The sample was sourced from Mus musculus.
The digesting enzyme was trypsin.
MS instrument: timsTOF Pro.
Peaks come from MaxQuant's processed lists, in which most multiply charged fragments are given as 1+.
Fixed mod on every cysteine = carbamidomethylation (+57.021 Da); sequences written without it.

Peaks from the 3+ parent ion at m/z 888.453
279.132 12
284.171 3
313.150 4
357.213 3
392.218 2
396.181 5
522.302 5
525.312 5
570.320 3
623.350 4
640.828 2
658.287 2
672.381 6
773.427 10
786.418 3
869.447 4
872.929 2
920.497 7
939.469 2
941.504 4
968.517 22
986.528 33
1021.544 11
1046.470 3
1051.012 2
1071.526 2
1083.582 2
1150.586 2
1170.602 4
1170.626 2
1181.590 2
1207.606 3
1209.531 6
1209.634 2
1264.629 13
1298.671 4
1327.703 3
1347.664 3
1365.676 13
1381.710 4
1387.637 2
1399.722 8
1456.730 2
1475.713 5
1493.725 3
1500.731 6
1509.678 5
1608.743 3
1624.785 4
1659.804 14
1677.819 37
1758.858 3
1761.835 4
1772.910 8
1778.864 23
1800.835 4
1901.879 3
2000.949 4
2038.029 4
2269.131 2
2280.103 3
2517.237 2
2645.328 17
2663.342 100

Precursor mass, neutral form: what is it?
Take the m/z, subtract 1.00728, multiply what remains by 3, and you get 2662.337 Da.

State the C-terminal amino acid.
Lysine (K)

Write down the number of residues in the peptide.
Peptide length = 24 residues.

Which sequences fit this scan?
GTLLHTYTVPSQTGGETFTFQIHK
Posterior probability: 99%
Alternatives: nothing close

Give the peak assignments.
ion	m/z
y2	284.171
internal PSQ	313.150
b5	522.302
y4	525.312
b6	623.350
b12-H2O 2+	640.828
y5	672.381
y6	773.427
b7	786.418
b8-H2O	869.447
y7	920.497
y17 2+	939.469
b9-H2O	968.517
b9	986.528
y8	1021.544
y19 2+	1071.526
b10	1083.582
y9	1150.586
b22-H2O 2+	1181.590
y10	1207.606
y11	1264.629
b12	1298.671
y12-H2O	1347.664
y12	1365.676
b13-H2O	1381.710
b13	1399.722
b14	1456.730
y13-H2O	1475.713
y13	1493.725
b16-H2O	1624.785
y15-H2O	1659.804
y15	1677.819
b23	2517.237
parent	2663.342

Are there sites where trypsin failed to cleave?
Zero.

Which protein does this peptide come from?
Histone acetyltransferase type B catalytic subunit (Hat1, Q8BY71), residues 137 to 160.

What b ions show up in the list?
b5, b6, b7, b9, b10, b12, b13, b14 and b23.